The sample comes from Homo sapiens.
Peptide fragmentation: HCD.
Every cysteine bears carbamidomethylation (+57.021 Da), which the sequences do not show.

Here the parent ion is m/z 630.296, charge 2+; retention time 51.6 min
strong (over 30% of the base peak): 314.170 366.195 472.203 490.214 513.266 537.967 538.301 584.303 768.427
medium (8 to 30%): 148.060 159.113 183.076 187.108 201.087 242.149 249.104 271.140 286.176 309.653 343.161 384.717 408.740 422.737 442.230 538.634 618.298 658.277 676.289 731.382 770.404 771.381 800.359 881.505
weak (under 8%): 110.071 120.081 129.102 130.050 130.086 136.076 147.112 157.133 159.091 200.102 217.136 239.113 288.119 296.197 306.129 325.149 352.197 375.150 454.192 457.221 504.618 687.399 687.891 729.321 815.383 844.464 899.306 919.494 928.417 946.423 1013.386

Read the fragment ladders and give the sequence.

Precursor m/z = 630.296, charge = 2+, neutral mass = 1258.577 Da.

y series, reading in from the C-terminus, initial value water plus a proton (19.018):
y1 148.060: +129.042 = E
y2 249.104: +101.044 = T
y3 306.129: +57.025 = G
y5 490.214: +184.085 = maybe P + S; order not shown
y6 676.289: +186.075 = W
y(n) 946.423: +270.134 = maybe N + R; order not shown
End of the y ladder to MH+: 313.16 = a stretch that the mass alone does not identify

b ladder from the N-terminus, baseline proton = 1.007:
b1 130.050: +129.043 = a gap consistent with E
b2 201.087: +71.037 = A
b3 314.170: +113.083 = L/I
b4 442.230: +128.060 = Q
b5 513.266: +71.036 = A
b6 584.303: +71.037 = A

From these steps alone: <129.043>ALQAAW<184.085>GTE. Each L may be isoleucine.

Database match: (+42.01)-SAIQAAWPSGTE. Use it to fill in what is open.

The gap of 129.043 is (+42.01)-S, calculated 129.043.
The gap of 184.085 is PS, calculated 184.085.
Peptide mass: 1258.583 Da (calculated).

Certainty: 99%
Assigned peaks:
mz,ion
130.050,b1
148.060,y1
159.091,imm(W)
183.076,b2-H2O
200.102,int(QA)
201.087,b2
242.149,int(IQ)
249.104,y2
271.140,int(QAA)
286.176,a3
288.119,y3-H2O
306.129,y3
314.170,b3
343.161,int(PSGT)
375.150,y4-H2O
442.230,b4
457.221,int(QAAW)
472.203,y5-H2O
490.214,y5
513.266,b5
584.303,b6
658.277,y6-H2O
676.289,y6
729.321,y7-H2O
800.359,y8-H2O
928.417,y9-H2O
946.423,y9